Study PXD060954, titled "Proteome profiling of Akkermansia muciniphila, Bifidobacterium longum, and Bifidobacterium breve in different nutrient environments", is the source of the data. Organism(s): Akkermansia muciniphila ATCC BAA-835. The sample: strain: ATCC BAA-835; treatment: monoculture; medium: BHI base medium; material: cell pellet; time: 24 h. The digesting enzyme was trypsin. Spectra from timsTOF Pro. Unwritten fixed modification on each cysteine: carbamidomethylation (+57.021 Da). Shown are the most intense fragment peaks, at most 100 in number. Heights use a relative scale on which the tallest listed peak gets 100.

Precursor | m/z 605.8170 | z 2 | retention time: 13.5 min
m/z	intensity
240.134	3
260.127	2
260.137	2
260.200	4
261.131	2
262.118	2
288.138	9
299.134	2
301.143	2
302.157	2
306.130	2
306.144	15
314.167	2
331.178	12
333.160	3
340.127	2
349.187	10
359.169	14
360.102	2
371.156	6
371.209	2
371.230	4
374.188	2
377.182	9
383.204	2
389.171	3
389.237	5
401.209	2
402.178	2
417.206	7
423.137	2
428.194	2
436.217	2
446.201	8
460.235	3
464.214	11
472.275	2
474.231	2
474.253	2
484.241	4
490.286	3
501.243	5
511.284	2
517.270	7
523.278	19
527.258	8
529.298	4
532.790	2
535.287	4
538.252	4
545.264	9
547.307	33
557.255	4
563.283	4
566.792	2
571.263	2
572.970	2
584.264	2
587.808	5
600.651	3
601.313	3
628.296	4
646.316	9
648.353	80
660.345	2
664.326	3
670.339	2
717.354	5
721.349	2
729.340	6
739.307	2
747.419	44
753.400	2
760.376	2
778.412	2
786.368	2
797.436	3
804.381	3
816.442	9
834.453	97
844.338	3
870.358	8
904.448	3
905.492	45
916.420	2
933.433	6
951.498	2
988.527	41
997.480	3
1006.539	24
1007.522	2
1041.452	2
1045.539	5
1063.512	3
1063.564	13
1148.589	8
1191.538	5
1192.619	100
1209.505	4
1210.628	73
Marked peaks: 260.200 y_2 +LK; 389.237 y_3 +E; 490.286 y_4 +T; 547.307 y_5 +G; 648.353 y_6 +T; 747.419 y_7 +V; 834.453 y_8 +S; 905.492 y_9 +A; 1006.539 y_10 +T; 1063.564 y_11 +G; 306.144 b_3 +FGT; 377.182 b_4 +A; 464.214 b_5 +S; 563.283 b_6 +V; 664.326 b_7 +T; 721.349 b_8 +G; 371.230 y_3-H2O; 472.275 y_4-H2O; 529.298 y_5-H2O; 816.442 y_8-H2O; 988.527 y_10-H2O; 1045.539 y_11-H2O; 523.278 y_11-H2O^2; 288.138 b_3-H2O; 359.169 b_4-H2O; 446.201 b_5-H2O; 545.264 b_6-H2O; 646.316 b_7-H2O; 804.381 b_9-H2O; 933.433 b_10-H2O; 349.187 a_4; 436.217 a_5; 535.287 a_6; 1210.628 p
Suggested sequence: FGTASVTGTELK (99%)
Chemical formula: C53H87N13O19
Protein match: Bifunctional protein HldE (hldE, B2UNE1)
Residues: 313-324
Protein's organism: Akkermansia muciniphila
Order taken from the database: L11-K12